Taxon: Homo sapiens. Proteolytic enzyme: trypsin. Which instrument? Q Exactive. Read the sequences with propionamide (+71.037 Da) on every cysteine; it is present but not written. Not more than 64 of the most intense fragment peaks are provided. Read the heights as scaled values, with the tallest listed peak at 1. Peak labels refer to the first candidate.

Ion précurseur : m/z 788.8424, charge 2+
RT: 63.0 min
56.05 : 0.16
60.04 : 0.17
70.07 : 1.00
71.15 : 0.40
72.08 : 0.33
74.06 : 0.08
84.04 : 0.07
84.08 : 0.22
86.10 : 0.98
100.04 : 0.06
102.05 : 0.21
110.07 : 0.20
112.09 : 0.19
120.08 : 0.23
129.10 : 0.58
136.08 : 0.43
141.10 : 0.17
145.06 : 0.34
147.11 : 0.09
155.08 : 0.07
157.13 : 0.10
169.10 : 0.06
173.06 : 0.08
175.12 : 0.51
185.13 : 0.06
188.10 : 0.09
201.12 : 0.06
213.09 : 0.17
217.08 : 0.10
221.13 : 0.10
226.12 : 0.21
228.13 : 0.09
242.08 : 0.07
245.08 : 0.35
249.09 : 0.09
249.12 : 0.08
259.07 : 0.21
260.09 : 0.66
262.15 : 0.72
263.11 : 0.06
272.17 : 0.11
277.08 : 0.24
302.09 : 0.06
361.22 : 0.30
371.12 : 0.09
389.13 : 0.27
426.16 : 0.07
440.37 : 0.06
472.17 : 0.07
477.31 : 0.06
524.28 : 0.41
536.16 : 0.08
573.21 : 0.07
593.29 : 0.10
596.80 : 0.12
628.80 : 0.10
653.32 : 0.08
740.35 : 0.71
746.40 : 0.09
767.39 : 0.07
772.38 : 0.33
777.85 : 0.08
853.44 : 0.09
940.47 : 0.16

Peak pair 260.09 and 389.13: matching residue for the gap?
The interval measures 129.04 and matches glutamate (E), residue mass 129.04.

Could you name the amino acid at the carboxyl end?
The residue is arginine (R).

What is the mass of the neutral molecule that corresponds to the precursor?
1575.670 Da, found by subtracting 1.00728 from the m/z and multiplying the difference by 2.

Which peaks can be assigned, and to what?
175.12 y1
262.15 y2
361.22 y3
524.28 y4
653.32 y5
740.35 y6
853.44 y7
940.47 y8
145.06 b2
260.09 b3
389.13 b4
536.16 b5
242.08 b3-H2O
371.12 b4-H2O
472.17 b5-CH4SO
573.21 b6-CH4SO
60.04 a1
173.06 int(GD)
201.12 int(SL)
217.08 int(SE)
245.08 int(DE)
249.09 int(M(+15.99)T)
259.07 int(EM(+15.99)-H2O)
277.08 int(EM(+15.99))
72.08 imm V
74.06 imm T
84.04 imm E-H2O
86.10 imm L/I
102.05 imm E
112.09 imm R-NH3
136.08 imm Y

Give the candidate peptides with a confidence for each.
SGDEM(+15.99)TSLSEYVSR, 99%